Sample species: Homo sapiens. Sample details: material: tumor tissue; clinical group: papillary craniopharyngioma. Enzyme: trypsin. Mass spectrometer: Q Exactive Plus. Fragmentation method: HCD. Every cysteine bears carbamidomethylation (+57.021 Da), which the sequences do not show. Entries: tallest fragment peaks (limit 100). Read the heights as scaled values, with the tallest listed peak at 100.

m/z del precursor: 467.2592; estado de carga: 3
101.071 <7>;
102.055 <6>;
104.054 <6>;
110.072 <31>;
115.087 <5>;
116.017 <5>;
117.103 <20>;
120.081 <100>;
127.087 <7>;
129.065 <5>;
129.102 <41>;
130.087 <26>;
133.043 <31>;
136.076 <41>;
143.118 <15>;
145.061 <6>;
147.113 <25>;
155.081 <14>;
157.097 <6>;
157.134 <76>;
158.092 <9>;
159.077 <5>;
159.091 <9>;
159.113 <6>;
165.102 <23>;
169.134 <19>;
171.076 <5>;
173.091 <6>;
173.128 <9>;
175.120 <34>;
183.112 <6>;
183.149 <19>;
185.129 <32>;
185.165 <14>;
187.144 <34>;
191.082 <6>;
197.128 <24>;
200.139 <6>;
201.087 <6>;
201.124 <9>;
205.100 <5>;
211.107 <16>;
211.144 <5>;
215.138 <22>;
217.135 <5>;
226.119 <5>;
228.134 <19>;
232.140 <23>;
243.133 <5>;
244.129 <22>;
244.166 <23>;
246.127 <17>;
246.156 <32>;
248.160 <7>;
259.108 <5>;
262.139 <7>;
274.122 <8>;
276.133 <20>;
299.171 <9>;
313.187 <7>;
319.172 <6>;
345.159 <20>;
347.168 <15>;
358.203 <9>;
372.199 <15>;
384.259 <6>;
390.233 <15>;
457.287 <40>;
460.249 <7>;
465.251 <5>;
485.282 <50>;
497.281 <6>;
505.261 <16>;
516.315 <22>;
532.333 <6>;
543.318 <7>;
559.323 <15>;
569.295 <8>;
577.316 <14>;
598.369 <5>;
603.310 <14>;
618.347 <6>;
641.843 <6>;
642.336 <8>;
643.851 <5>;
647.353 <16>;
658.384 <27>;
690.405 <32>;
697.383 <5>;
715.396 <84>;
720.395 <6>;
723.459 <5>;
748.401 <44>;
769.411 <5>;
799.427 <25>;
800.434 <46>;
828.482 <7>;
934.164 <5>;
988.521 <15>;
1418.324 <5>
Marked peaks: y6+ (715.396); y1-H2O+ (129.102); imm(C(cam)) (133.043); y1-NH3+ (130.087); y1+ (147.113); y2-H2O+ (244.129); b2+ (228.134); b2-NH3+ (211.107); y4+ (505.261); y3+ (390.233); y8+ (988.521); y6++ (358.203); b3+ (299.171); y11-NH3++ (642.336); y7+ (828.482); y2+ (262.139); imm(Q) (101.071); y5+ (618.347); a2+ (200.139); y11-H2O++ (641.843); y6-H2O+ (697.383)
Sequences that fit:
1) VQALCLPLDKDK (99%)
Modifications: only the fixed ones | Elemental formula: C61H106N16O19S | Precursor mass error: +1.2 ppm | Matched intensity: 23% | Bond coverage: 10 of 11 | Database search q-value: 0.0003 | Protein's organism: Homo sapiens | Order not fixed by the main ion series: V1-Q2
Likely interfering peptide: RTNIIPVLEDAR (3+), giving y1+ (175.120); y2+ (246.156); b3+ (372.199); b4+ (485.282); b5+ (598.369); y5+ (603.310); y7+ (799.427)